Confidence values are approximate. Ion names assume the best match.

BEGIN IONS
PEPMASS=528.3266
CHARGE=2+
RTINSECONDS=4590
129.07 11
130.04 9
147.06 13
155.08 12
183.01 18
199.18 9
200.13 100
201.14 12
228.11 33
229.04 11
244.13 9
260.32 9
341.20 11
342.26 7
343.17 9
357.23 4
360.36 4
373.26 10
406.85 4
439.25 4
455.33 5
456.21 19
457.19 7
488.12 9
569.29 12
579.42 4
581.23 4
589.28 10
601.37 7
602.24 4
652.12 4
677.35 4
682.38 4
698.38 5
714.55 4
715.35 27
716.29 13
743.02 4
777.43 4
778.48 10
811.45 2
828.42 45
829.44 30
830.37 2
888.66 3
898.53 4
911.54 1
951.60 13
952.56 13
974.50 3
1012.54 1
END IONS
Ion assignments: 129.07 y1-H2O | 147.06 y1 | 200.13 a2 | 228.11 b2 | 260.32 y2 | 341.20 b3 | 373.26 y3 | 455.33 b4 | 488.12 y4 | 601.37 y5 | 698.38 y6-NH3 | 715.35 y6 | 716.29 y6 isotope | 778.48 b7-H2O | 811.45 y7-NH3 | 828.42 y7 | 829.44 y7 isotope
Top candidate: NLLNLDIIK
Posterior probability: 0.99
Runners-up: none close
Modified residues: none | Monoisotopic mass: 1054.6386 Da | Matched intensity: 59% | Bonds covered: 7 of 8 | Neutral mass: 1054.639 Da | Stretches of unproven order: N1-L2

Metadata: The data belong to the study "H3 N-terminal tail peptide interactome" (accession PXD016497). Sample organism: Xenopus laevis. Conditions of this sample: material: egg extract; extract: biotinylated H3.3 N-terminal tail peptide pull-down, streptavidin beads. The proteins were cleaved with trypsin. The spectra come from Orbitrap Fusion, and fragmentation was by HCD. Fragment masses are of low resolution, good to about 0.5 m/z.